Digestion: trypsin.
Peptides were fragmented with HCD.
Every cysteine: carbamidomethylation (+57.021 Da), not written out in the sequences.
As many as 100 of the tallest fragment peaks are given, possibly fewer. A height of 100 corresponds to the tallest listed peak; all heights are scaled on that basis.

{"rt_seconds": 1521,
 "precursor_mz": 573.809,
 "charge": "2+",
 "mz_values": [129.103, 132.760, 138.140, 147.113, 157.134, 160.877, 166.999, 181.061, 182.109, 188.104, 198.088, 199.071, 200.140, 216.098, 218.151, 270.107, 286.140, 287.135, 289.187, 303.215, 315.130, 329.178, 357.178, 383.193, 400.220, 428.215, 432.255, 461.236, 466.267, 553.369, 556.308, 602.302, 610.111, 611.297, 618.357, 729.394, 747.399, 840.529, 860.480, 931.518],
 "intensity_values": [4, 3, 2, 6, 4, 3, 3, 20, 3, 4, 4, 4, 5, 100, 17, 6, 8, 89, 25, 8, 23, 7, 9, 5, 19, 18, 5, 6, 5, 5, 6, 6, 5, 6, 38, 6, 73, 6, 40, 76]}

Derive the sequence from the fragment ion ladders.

Precursor record: m/z 573.809 | charge 2+ | neutral mass 1145.603 Da.

The y-ion series, read from the C-terminus, with a start of 19.018 (water plus a proton):
y1 147.113: +128.095 = K
y2 303.215: +156.102 = R
y3 432.255: +129.040 = E
y5 618.357: +186.102 = perhaps S + V (order unknown)
y6 747.399: +129.042 = E
y7 860.480: +113.081 = L/I
y8 931.518: +71.038 = A
Beyond the last y ion, up to the whole peptide (MH+): 215.09 = perhaps N + T, or Q + S (order unknown)

b series, read from the N-terminus, beginning at a proton (1.007):
b2 216.098: +215.091 = perhaps N + T, or Q + S (order unknown)
b3 287.135: +71.037 = A
b4 400.220: +113.085 = L/I

Putting the steps together: {215.091}ALE{186.102}ERK. This is not a full sequence. I and L are not distinguished.

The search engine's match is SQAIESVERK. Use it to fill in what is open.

215.091 Da is SQ, whose residues add up to 215.091.
186.102 Da is SV, whose residues add up to 186.100.
Calculated mass 1145.604 Da; observed 1145.603 Da.

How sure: 99%
Fragment matches: y1+ at 147.113, y2+ at 303.215, y3+ at 432.255, y5+ at 618.357, y6+ at 747.399, y7+ at 860.480, y8+ at 931.518, y8++ at 466.267, b2+ at 216.098, b3+ at 287.135, b4+ at 400.220, y1-H2O+ at 129.103, y6-H2O+ at 729.394, b2-H2O+ at 198.088, b2-NH3+ at 199.071, b3-NH3+ at 270.107, b4-NH3+ at 383.193, a2+ at 188.104